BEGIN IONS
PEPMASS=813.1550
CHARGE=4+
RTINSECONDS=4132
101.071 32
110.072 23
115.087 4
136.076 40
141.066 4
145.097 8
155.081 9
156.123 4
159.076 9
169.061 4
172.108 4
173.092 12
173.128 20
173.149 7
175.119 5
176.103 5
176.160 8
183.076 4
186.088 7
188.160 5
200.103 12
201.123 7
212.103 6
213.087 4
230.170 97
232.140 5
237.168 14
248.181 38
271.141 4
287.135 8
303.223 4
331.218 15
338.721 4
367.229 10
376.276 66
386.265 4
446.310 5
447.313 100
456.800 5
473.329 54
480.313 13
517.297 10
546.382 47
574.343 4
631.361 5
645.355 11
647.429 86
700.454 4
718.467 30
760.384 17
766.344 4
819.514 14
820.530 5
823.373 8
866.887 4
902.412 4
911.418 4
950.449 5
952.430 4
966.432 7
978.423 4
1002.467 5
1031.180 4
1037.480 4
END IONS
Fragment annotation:
m/z 376.276: y1+
m/z 447.313: y2+
m/z 546.382: y3+
m/z 647.429: y4+
m/z 718.467: y5+
m/z 819.514: y6+
m/z 331.218: b1+
m/z 517.297: b2+
m/z 645.355: b3+
m/z 760.384: b4+
m/z 978.423: b6+
m/z 950.449: b12++
m/z 700.454: y5-H2O+
m/z 303.223: a1+
m/z 141.066: int SA-H2O
m/z 145.097: int AT-CO
m/z 155.081: int AT-H2O
m/z 159.076: int SA
m/z 172.108: int AQ-CO
m/z 173.092: int AT
m/z 173.128: int TV-CO
m/z 186.088: int GQ
m/z 200.103: int AQ
m/z 201.123: int TV
m/z 271.141: int AQA
m/z 287.135: int SAQ
m/z 631.361: int K(+229.16)DSA
m/z 101.071: imm Q
m/z 136.076: imm Y
m/z 230.170: cleaved tag
Interpretation: (+229.16)-TWQDCDYK(+229.16)DSAQAATGQCTATVAK(+229.16) (secure)
PTMs: a TMT 6/10/11-plex tag on the N-terminus, a TMT 6/10/11-plex tag on K8 and a TMT 6/10/11-plex tag on K24
Chemical formula: C130[13C]12H224N33[15N]3O46S2
Monoisotopic mass: 3248.6050 Da
Mass error: -4.4 ppm
Intensity explained: 71%
Bonds covered: 12 of 23
Taxon: Bos taurus

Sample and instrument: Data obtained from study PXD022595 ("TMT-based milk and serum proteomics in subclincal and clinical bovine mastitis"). Taxon: Bos taurus. Experimental condition: material: serum. The digest was prepared with trypsin. For these measurements the instrument was Q Exactive.